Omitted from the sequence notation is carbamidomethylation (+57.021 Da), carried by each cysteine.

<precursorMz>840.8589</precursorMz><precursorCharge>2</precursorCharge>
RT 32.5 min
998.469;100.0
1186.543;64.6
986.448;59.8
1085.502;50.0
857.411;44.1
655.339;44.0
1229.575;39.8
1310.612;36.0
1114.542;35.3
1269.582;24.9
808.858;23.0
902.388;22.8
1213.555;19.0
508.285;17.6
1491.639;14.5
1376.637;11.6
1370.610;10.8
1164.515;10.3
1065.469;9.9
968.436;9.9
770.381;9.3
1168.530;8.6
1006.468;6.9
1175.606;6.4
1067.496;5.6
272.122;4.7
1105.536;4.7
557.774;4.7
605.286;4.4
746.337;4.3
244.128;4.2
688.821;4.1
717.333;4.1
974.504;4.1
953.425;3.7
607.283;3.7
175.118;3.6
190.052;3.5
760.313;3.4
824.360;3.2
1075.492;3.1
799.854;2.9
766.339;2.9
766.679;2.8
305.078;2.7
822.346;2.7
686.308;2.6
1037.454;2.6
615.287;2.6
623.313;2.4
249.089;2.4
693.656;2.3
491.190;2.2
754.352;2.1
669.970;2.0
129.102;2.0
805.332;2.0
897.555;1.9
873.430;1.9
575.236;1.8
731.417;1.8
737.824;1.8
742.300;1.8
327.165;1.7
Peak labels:
y1 +R 175.118
y4 +GYI 508.285
y6 +DF 770.381
y7 +S 857.411
y8 +E 986.448
y9 +K 1114.542
y9++ 557.774
y10 +D 1229.575
y10++ 615.287
y11 +F 1376.637
y11++ 688.821
y12++ +D 746.337
b1 +(+42.01)-M(+15.99) 190.052
b2 +D 305.078
y8-H2O 968.436
y12-NH3++ 737.824
b6-CH4SO 760.313
prec-CH4SO++ 808.858
Proposed peptide: (+42.01)-M(+15.99)DFDKESDFGYIR
Conf.: 0.98
Mods: acetylation on the N-terminus and oxidation on M1
Monoisotopic mass: 1679.7137 Da
Explained intensity: 35%
Bond coverage: 9 of 12
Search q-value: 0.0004
From protein: H(+)-transporting two-sector ATPase (PPAR00522_LOCUS7494, A0A6U0VAK8)

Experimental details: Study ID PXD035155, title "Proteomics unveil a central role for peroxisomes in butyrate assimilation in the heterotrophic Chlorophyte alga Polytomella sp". The specimen is from Polytomella sp. SAG 198.80. Sample conditions: strain: SAG 198.80; material: cells; medium: HAP medium with acetate (1 gC/L); time: exponential growth phase. Enzymatic digestion was performed using trypsin. Instrument | Q Exactive HF.